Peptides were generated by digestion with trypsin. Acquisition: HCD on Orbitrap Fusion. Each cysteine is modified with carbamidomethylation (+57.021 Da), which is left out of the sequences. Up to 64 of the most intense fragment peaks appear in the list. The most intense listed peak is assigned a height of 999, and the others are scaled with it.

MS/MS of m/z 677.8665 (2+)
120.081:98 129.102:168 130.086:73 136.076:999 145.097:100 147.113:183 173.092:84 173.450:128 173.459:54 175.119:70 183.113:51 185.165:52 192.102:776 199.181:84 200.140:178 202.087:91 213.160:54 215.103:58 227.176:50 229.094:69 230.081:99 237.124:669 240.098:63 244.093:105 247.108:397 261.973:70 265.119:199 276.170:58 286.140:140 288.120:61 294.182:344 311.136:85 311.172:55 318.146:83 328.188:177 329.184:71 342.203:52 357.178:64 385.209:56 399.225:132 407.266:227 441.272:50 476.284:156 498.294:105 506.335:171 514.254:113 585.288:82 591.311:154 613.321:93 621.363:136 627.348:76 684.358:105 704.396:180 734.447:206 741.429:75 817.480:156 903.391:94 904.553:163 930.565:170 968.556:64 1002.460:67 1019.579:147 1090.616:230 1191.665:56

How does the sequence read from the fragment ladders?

From precursor m/z 677.8665 and charge 2+, the neutral mass comes to 1353.718 Da.

Starting from water plus a proton (19.018), the y series reads from the C-terminus:
y1 147.113: +128.095 = K
y2 294.182: +147.069 = F
y3 407.266: +113.084 = L/I
y4 506.335: +99.069 = V
y5 621.363: +115.028 = D
y6 734.447: +113.084 = L/I
y8 904.553: +170.106 = a gap, perhaps A + V, or G + L/I
y9 1019.579: +115.026 = D
y10 1090.616: +71.037 = A
y11 1191.665: +101.049 = T
Gap from the last y ion to MH+: 163.06 = Y

What the steps support is YTAD[gap 170.106]LDVLFK; they leave the rest open. Mass does not tell L from I, so L stands for either.

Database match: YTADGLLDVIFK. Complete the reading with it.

The gap of 170.106 is GL, calculated 170.106.
The whole peptide comes to 1353.718 Da, against 1353.718 measured.

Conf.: 99%
Identified fragments:
m/z 120.081: F immonium
m/z 129.102: y1-H2O
m/z 130.086: y1-NH3
m/z 136.076: Y immonium
m/z 145.097: TA-CO internal
m/z 147.113: y1
m/z 173.092: TA internal
m/z 185.165: VI-CO internal
m/z 199.181: LL-CO internal
m/z 213.160: VI internal
m/z 215.103: DV internal
m/z 227.176: LL internal
m/z 237.124: a2
m/z 244.093: ADG internal
m/z 247.108: b2-H2O
m/z 265.119: b2
m/z 276.170: y2-H2O
m/z 286.140: DGL internal
m/z 288.120: TAD internal
m/z 294.182: y2
m/z 318.146: b3-H2O
m/z 328.188: LDV internal
m/z 342.203: LLD internal
m/z 357.178: ADGL internal
m/z 399.225: DGLL internal
m/z 407.266: y3
m/z 441.272: LLDV internal
m/z 506.335: y4
m/z 621.363: y5
m/z 734.447: y6
m/z 904.553: y8
m/z 1019.579: y9
m/z 1090.616: y10
m/z 1191.665: y11